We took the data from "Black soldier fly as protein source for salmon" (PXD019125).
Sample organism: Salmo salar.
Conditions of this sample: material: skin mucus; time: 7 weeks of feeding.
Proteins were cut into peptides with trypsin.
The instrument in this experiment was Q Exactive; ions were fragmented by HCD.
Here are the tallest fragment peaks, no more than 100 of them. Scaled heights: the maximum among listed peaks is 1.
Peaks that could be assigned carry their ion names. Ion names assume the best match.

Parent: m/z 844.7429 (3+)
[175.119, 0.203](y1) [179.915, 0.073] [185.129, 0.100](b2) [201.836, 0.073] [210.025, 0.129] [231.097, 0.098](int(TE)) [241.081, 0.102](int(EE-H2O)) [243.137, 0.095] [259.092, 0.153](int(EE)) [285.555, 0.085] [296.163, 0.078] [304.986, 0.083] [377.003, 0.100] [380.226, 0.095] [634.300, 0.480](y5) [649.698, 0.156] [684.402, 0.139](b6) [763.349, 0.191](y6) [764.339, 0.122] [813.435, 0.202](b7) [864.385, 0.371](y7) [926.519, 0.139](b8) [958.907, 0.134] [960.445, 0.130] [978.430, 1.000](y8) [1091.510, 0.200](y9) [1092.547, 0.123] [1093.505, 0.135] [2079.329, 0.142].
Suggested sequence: IAKLEEELEEEQLNTEMVNDR - 99%
Formula: C105H174N28O42S
Backbone bonds with an ion: 10 of 20
Precursor neutral mass: 2531.207 Da
Residues whose order the peaks leave open: I1-A2, K3-E6, E9-Q12, M17-D20